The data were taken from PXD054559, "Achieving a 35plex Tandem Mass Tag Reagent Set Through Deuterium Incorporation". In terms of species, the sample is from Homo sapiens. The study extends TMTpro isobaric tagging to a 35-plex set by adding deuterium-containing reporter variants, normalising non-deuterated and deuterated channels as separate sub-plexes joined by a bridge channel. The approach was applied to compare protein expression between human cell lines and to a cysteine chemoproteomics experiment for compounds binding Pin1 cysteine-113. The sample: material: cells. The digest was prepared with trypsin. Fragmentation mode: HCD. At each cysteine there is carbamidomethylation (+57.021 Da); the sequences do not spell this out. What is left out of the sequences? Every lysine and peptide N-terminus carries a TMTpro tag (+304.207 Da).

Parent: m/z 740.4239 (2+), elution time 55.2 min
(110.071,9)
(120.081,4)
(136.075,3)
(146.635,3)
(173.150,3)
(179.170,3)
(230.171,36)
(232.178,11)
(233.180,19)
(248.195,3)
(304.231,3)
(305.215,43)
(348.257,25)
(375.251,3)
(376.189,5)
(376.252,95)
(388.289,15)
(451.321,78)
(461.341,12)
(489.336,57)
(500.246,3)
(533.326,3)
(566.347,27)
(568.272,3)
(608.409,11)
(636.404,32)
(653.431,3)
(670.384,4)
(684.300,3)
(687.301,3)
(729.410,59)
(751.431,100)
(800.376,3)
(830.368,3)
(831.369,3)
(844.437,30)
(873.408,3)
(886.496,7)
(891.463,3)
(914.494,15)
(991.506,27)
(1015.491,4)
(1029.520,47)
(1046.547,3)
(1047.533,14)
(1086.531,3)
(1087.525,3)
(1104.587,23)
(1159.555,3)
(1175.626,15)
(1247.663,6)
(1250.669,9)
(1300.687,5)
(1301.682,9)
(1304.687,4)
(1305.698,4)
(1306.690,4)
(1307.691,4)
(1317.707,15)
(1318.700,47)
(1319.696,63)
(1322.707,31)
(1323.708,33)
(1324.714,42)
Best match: ALFDYDK [firm, 99%]
Modified residues: only the fixed ones; Elemental formula: C57[13C]14H108N10[15N]4O19; Monoisotopic mass: 1478.8266 Da; Precursor mass error: +4.5 ppm; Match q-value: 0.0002; Neutral mass: 1478.833 Da; Residues the ladder does not order: none
Identified fragments:
(110.071,9) "?"
(120.081,4) "imm F"
(136.075,3) "imm Y"
(146.635,3) "?"
(173.150,3) "?"
(179.170,3) "?"
(230.171,36) "?"
(232.178,11) "?"
(233.180,19) "?"
(248.195,3) "?"
(304.231,3) "?"
(305.215,43) "tag ion"
(348.257,25) "a(1)"
(375.251,3) "?"
(376.189,5) "internal LFD"
(376.252,95) "b(1)"
(388.289,15) "?"
(451.321,78) "y(1)"
(461.341,12) "a(2)"
(489.336,57) "b(2)"
(500.246,3) "?"
(533.326,3) "?"
(566.347,27) "y(2)"
(568.272,3) "?"
(608.409,11) "a(3)"
(636.404,32) "b(3)"
(653.431,3) "?"
(670.384,4) "?"
(684.300,3) "?"
(687.301,3) "?"
(729.410,59) "y(3)"
(751.431,100) "b(4)"
(800.376,3) "?"
(830.368,3) "?"
(831.369,3) "?"
(844.437,30) "y(4)"
(873.408,3) "?"
(886.496,7) "a(5)"
(891.463,3) "?"
(914.494,15) "b(5)"
(991.506,27) "y(5)"
(1015.491,4) "?"
(1029.520,47) "b(6)"
(1046.547,3) "?"
(1047.533,14) "?"
(1086.531,3) "?"
(1087.525,3) "?"
(1104.587,23) "y(6)"
(1159.555,3) "?"
(1175.626,15) "?"
(1247.663,6) "?"
(1250.669,9) "?"
(1300.687,5) "?"
(1301.682,9) "?"
(1304.687,4) "?"
(1305.698,4) "?"
(1306.690,4) "?"
(1307.691,4) "?"
(1317.707,15) "?"
(1318.700,47) "?"
(1319.696,63) "?"
(1322.707,31) "?"
(1323.708,33) "?"
(1324.714,42) "?"